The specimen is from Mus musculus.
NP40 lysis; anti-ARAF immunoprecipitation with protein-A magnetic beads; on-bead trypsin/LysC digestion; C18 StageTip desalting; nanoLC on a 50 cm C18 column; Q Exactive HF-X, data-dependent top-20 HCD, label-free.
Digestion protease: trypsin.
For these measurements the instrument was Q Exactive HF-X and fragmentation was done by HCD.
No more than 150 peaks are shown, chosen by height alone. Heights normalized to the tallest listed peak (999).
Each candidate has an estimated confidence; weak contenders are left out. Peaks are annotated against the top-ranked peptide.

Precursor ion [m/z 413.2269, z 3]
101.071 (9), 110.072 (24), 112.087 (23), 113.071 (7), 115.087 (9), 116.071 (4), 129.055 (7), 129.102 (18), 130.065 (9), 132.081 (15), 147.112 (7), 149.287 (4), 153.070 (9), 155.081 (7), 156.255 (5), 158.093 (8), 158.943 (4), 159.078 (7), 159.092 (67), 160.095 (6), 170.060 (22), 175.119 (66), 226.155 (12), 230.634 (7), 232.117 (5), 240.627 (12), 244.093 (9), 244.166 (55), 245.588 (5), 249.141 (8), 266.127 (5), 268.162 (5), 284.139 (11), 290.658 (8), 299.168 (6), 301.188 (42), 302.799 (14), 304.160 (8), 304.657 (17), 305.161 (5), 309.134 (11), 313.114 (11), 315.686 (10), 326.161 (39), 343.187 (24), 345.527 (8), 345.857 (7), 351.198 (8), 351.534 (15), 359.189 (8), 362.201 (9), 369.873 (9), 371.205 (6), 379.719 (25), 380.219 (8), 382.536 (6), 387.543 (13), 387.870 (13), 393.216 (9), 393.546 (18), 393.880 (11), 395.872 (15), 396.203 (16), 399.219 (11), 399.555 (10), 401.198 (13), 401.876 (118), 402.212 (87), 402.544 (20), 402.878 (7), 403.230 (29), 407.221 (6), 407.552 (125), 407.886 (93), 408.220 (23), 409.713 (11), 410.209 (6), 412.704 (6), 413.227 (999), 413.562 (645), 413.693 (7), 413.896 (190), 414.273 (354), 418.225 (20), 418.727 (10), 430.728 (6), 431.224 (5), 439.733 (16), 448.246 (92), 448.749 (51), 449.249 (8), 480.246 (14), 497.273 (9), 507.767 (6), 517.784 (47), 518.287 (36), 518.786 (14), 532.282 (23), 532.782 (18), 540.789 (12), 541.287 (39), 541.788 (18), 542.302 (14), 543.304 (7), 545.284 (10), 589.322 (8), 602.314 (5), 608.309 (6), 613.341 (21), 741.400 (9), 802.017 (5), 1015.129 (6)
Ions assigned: 175.119 (y1 +R), 304.160 (y2 +E), 403.230 (y3 +V), 315.686 (y5++ +AR), 379.719 (y6++ +Q), 448.246 (y7++ +H), 299.168 (y7+++), 351.198 (y8+++ +R), 343.187 (b2 +WR), 480.246 (b3 +H), 240.627 (b3++), 608.309 (b4 +Q), 304.657 (b4++), 418.225 (b6++ +AR), 532.282 (b8++ +VE), 158.093 (y1-NH3), 542.302 (y4-NH3), 613.341 (y5-NH3), 741.400 (y6-NH3), 371.205 (y6-NH3++), 439.733 (y7-NH3++), 517.784 (y8-NH3++), 326.161 (b2-NH3), 232.117 (b3-NH3++), 409.713 (b6-NH3++), 407.221 (p-H2O+++), 407.552 (p-NH3+++), 413.227 (p+++), 266.127 (internal HQ), 101.071 (immonium Q), 110.072 (immonium H), 112.087 (immonium R-NH3), 159.092 (immonium W), 160.095 (immonium W 13C), 305.161 (b4++ 13C), 380.219 (y6++ 13C), 407.886 (p-NH3+++ 13C), 408.220 (p-NH3+++ 13C2), 413.562 (p+++ 13C), 413.896 (p+++ 13C2), 418.727 (b6++ 13C), 448.749 (y7++ 13C), 449.249 (y7++ 13C2), 518.287 (y8-NH3++ 13C), 518.786 (y8-NH3++ 13C2), 532.782 (b8++ 13C), 543.304 (y4-NH3 13C)
Suggested sequence: WRHQARVER, almost certain
Molecular formula: C53H84N22O13
Calculated monoisotopic mass: 1236.6588 Da
Mass error: +0.0 ppm
Share of listed intensity explained: 70%
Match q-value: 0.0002
Protein match: Hsp90 co-chaperone Cdc37 (Cdc37, Q61081)
Position in protein: 31-39
Species: Mus musculus
Measured neutral mass: 1236.659 Da